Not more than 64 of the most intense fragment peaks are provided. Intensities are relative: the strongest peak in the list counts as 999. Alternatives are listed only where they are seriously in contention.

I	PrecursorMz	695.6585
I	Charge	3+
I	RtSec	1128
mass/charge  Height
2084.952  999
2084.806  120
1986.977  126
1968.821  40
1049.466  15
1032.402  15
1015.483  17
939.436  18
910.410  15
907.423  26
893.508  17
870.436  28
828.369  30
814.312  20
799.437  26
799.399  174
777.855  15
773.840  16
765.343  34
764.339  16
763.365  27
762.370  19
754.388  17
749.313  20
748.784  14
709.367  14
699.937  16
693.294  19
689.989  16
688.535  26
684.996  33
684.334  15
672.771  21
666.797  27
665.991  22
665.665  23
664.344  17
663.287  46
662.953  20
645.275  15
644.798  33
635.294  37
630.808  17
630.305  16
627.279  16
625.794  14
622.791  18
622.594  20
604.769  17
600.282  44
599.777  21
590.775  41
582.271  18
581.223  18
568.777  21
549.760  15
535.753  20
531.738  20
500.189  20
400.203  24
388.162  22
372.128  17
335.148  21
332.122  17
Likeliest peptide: DRVGQGWSY(+79.97)SAVQDIPAR - tentative / DRVGQGWSYS(+79.97)AVQDIPAR - doubtful
Neutral mass: 2083.954 Da
Peaks accounted for for the leading candidate: b7 = 799.399; y10++ = 600.282; y11-NH3++ = 635.294; y13++ = 765.343; y16++ = 907.423; b7++ = 400.203; b13-NH3++ = 749.313; prec-NH3+++ = 689.989

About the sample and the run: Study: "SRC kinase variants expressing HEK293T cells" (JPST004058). Organism: Homo sapiens. Recorded for this sample: strain: HEK293T; material: cell lysate; extract: TiO2 phosphopeptide enrichment; genotype: GFP only (control). The protein sample was treated with trypsin for digestion.